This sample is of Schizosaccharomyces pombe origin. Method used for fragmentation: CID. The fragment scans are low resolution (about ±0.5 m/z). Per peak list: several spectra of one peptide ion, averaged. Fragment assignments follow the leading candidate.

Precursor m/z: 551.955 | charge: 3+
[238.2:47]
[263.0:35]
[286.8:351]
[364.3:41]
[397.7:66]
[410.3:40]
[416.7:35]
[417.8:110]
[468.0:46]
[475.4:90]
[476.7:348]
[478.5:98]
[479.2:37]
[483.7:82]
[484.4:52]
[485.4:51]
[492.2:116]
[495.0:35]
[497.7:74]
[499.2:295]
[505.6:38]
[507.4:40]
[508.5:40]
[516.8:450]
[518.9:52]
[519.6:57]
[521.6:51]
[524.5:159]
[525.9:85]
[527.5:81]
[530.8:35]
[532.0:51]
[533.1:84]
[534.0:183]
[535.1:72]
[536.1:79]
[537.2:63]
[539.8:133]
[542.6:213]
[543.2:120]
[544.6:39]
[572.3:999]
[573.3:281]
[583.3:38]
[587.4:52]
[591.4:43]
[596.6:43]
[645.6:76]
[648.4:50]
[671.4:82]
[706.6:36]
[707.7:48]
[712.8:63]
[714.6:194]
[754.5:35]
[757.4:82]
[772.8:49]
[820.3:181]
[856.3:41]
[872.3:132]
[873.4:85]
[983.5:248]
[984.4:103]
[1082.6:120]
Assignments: [(238.2, "y3^2+ +HYR"), (572.3, "y4 +P"), (286.8, "y4^2+"), (671.4, "y5 +V"), (417.8, "y6^2+ +Y"), (714.6, "y11^2+"), (476.7, "y11^3+"), (364.3, "b3 +ILH"), (591.4, "b5 +VQ"), (820.3, "b7 +ND"), (983.5, "b8 +Y"), (492.2, "b8^2+"), (1082.6, "b9 +V"), (475.4, "y7^2+ or y3"), (573.3, "y4 iso1"), (984.4, "b8 iso1")]
Peptide matches: {"ILHVQNDYVPHYR": 0.99}
Mods: none; Formula: C76H112N22O20; Theoretical neutral mass: 1652.8423 Da; Cleavages seen: 7 of 12; Source protein: Probable RNA exonuclease C9B6.11c (SPBC9B6.11c, Q9Y7M8); Position in protein: 381-393; Residues whose order the peaks leave open: V4-Q5, N6-D7, H11-R13